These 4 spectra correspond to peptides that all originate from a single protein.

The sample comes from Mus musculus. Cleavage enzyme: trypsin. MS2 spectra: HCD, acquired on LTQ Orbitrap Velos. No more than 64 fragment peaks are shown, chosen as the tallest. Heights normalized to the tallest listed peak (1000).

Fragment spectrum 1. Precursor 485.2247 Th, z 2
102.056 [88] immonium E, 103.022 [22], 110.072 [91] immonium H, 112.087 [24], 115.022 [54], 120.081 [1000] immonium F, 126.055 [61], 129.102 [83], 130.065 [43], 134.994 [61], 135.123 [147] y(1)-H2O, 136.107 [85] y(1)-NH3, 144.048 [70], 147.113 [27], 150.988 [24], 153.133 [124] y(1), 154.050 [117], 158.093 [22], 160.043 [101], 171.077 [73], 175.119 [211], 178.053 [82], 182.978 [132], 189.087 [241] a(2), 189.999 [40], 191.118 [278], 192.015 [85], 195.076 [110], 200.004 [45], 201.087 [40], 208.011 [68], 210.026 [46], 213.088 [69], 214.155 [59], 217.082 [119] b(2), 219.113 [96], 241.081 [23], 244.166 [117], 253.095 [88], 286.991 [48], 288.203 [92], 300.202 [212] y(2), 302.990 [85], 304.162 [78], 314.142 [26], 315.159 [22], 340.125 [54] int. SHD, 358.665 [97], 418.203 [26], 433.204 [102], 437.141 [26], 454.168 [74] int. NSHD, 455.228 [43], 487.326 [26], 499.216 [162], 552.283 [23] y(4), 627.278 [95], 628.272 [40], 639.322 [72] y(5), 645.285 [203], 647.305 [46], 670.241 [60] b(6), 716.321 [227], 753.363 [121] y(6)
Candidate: SENSHDFK(+6.02), 90%

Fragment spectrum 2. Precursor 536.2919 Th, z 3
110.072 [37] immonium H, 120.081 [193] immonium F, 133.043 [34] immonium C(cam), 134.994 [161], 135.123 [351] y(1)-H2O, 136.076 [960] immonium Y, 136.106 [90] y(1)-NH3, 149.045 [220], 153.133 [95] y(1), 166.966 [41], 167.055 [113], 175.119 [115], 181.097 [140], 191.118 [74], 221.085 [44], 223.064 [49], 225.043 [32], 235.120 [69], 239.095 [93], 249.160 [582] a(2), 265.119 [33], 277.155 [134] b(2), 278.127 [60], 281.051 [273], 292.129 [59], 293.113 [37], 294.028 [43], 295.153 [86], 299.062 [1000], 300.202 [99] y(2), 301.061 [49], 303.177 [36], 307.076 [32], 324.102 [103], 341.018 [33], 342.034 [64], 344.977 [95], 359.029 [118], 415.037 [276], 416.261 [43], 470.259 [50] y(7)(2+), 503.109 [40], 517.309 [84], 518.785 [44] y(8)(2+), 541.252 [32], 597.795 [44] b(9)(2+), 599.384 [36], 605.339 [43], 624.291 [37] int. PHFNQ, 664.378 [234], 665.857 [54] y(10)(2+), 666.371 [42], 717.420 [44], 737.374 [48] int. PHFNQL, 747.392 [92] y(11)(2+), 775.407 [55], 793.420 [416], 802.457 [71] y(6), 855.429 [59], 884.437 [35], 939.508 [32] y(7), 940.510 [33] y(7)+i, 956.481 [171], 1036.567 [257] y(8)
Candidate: IYC(+57.02)K(+6.02)PHFNQLFK(+6.02), 99%

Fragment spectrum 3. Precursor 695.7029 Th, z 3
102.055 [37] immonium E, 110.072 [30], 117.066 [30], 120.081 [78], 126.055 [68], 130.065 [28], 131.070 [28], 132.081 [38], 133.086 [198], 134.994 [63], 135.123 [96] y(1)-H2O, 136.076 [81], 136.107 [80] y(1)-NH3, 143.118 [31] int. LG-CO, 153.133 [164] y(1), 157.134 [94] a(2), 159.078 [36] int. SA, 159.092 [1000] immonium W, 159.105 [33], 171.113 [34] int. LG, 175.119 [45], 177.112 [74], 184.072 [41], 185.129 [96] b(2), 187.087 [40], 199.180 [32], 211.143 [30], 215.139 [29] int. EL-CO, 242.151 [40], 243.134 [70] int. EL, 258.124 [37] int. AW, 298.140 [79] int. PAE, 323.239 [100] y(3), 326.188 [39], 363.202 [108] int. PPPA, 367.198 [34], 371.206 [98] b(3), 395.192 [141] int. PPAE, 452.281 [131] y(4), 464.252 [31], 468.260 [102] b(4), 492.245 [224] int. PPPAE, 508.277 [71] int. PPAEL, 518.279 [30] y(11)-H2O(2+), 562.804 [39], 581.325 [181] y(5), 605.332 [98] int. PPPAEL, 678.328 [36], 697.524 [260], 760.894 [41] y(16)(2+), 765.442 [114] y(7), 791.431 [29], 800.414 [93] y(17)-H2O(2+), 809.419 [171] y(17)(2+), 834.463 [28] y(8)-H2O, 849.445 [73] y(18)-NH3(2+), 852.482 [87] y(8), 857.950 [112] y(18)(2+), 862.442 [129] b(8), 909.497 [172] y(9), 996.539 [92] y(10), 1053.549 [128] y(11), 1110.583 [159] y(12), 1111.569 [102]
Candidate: IAWPPPAELGGSGSALEEGIK(+6.02), 99%

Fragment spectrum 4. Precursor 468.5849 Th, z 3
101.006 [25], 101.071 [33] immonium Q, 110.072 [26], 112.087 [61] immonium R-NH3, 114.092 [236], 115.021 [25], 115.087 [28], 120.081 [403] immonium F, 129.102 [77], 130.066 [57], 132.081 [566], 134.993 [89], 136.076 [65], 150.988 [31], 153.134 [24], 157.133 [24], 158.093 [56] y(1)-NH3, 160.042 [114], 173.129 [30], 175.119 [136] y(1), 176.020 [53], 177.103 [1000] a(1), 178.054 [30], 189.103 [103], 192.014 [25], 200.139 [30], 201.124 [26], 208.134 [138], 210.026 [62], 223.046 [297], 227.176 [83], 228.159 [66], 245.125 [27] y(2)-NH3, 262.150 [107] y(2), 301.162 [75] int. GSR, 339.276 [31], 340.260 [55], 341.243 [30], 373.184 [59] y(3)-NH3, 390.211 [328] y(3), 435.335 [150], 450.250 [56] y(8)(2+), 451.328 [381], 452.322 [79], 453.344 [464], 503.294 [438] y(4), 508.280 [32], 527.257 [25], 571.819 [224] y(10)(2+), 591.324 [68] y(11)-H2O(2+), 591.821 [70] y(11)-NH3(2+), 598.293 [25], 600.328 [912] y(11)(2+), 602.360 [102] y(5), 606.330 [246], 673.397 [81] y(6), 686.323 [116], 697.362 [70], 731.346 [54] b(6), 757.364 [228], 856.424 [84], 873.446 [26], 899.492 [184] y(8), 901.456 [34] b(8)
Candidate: (+57.02)-FGSRPEAVIQSR, 85%

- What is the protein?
  LIM domain and actin-binding protein 1 (Lima1, Q9ERG0).

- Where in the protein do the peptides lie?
  FGSRPEAVIQSR (130-141), SENSHDFK (145-152), IYCKPHFNQLFK (434-445), IAWPPPAELGGSGSALEEGIK (528-548).

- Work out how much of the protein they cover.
  53 of 753 residues; coverage 7%.